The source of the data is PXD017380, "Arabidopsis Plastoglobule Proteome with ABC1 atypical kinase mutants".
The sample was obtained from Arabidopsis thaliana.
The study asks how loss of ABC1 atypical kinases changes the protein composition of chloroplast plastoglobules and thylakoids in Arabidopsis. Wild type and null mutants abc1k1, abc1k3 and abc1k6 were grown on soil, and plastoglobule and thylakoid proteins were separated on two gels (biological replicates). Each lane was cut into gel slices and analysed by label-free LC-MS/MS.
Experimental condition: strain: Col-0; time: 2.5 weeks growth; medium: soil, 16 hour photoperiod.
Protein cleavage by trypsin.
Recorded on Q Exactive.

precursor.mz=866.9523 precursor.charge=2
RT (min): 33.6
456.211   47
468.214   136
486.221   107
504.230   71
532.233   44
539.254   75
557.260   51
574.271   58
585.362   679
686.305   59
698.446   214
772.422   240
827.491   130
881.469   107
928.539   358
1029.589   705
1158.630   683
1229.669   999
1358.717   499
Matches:
1) ATTTEAETTELPEIVK (prob. 99%)
Molecular formula: C74H125N17O30
Error: +7.0 ppm
Backbone bonds with an ion: 8 of 15
Order not fixed by the main ion series: A1-T4, P12-K16
Fragment annotation: y5 at 585.362, y6 at 698.446, y7 at 827.491, y8 at 928.539, y9 at 1029.589, y10 at 1158.630, y11 at 1229.669, y12 at 1358.717, b5 at 504.230, b5-H2O at 486.221, b6-H2O at 557.260, b7-H2O at 686.305